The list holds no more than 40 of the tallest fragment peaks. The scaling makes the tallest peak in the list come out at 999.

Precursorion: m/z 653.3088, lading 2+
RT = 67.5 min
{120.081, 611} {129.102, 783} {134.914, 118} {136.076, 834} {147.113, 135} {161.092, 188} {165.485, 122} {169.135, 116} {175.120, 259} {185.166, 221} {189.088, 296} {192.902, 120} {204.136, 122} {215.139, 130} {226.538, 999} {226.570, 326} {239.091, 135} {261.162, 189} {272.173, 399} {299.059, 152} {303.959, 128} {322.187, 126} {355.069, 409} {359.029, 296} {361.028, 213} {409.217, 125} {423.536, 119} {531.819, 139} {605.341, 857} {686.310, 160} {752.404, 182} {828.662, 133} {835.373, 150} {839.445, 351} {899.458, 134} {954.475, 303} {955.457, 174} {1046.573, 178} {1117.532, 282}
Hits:
#1 TSYDSFPVSFR, 0.99
Mods: none | Elemental formula: C60H84N14O19 | Theoretical neutral mass: 1304.6037 Da | Precursor neutral mass: 1304.603 Da
Ion assignments:
immonium F	120.081
immonium Y	136.076
a2	161.092
y1	175.120
b2	189.088
y2	322.187
y3	409.217
y5	605.341
y6	752.404
y7	839.445
y8	954.475
y9	1117.532

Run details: The material is from Fomitopsis pinicola. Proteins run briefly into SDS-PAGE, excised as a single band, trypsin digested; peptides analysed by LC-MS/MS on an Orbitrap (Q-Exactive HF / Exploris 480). Digestion enzyme: trypsin. What were the spectra measured on? Orbitrap Exploris 480.